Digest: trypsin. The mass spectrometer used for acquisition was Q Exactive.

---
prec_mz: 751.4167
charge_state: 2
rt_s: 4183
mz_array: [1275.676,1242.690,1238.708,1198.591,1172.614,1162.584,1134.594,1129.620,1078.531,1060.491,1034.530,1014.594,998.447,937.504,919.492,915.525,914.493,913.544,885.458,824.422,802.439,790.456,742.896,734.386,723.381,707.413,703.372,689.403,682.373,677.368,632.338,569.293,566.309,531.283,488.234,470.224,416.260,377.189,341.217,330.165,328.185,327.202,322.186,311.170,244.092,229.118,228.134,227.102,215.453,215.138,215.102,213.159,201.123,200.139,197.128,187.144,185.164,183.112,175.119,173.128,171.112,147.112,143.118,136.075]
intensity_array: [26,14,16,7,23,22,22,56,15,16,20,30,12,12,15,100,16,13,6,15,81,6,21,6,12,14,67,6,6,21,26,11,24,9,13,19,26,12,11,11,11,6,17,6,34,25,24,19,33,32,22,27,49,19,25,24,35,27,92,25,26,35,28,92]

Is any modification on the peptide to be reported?
No modifications to list.

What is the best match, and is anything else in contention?
TGTLDVLVATDVAAR
Match confidence: high

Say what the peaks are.
* 175.119 = y1
* 328.185 = int LDV
* 330.165 = int TLD
* 416.260 = y4
* 470.224 = b5-H2O
* 488.234 = b5
* 531.283 = y5
* 569.293 = b6-H2O
* 632.338 = y6
* 682.373 = b7-H2O
* 703.372 = y7
* 742.896 = p-NH3^2
* 802.439 = y8
* 915.525 = y9
* 1014.594 = y10
* 1129.620 = y11

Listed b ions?
b5.

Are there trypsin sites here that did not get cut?
None.

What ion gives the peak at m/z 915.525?
That's y9 at m/z 915.525, in other words the last 9 residues (LVATDVAAR), charge 1+.